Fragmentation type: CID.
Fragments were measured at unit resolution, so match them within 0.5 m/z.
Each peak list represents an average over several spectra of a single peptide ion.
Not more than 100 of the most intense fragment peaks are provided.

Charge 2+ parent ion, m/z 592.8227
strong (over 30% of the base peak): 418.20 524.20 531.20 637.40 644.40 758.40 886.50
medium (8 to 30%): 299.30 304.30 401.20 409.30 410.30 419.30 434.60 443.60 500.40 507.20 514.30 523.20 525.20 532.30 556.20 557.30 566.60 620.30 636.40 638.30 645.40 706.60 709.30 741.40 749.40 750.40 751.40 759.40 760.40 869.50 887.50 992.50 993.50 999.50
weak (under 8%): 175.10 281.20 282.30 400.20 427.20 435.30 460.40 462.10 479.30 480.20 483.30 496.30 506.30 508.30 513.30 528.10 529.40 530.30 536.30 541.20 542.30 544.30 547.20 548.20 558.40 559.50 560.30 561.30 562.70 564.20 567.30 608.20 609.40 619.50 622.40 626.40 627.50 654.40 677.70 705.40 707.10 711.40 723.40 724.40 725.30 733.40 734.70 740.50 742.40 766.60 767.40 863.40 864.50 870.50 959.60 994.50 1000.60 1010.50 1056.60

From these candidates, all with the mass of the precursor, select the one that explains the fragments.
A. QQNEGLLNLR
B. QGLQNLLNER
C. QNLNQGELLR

B
Matches among the b and y ions: 5 for A, 17 for B and 5 for C.

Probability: 0.99
Peak identities: 175.10 (y(1)+) | 281.20 (b(3)-H2O+) | 299.30 (b(3)+) | 304.30 (y(2)+) | 400.20 (y(3)-H2O+) | 401.20 (y(3)-NH3+) | 409.30 (b(4)-H2O+) | 410.30 (b(4)-NH3+) | 418.20 (y(3)+) | 419.30 (y(3)+ M+1) | 427.20 (b(4)+) | 500.40 (y(8)++) | 514.30 (y(4)-NH3+) | 523.20 (b(5)-H2O+) | 524.20 (b(5)-NH3+) | 525.20 (b(5)-NH3+ M+1) | 531.20 (y(4)+) | 532.30 (y(4)+ M+1) | 541.20 (b(5)+) | 636.40 (b(6)-H2O+) | 637.40 (b(6)-NH3+) | 638.30 (b(6)-NH3+ M+1) | 644.40 (y(5)+) | 645.40 (y(5)+ M+1) | 654.40 (b(6)+) | 740.50 (y(6)-H2O+) | 741.40 (y(6)-NH3+) | 742.40 (y(6)-NH3+ M+1) | 749.40 (b(7)-H2O+) | 750.40 (b(7)-NH3+) | 751.40 (b(7)-NH3+ M+1) | 758.40 (y(6)+) | 759.40 (y(6)+ M+1) | 863.40 (b(8)-H2O+) | 864.50 (b(8)-NH3+) | 886.50 (y(7)+) | 887.50 (y(7)+ M+1) | 992.50 (b(9)-H2O+) | 999.50 (y(8)+) | 1000.60 (y(8)+ M+1) | 1010.50 (b(9)+) | 1056.60 (y(9)+)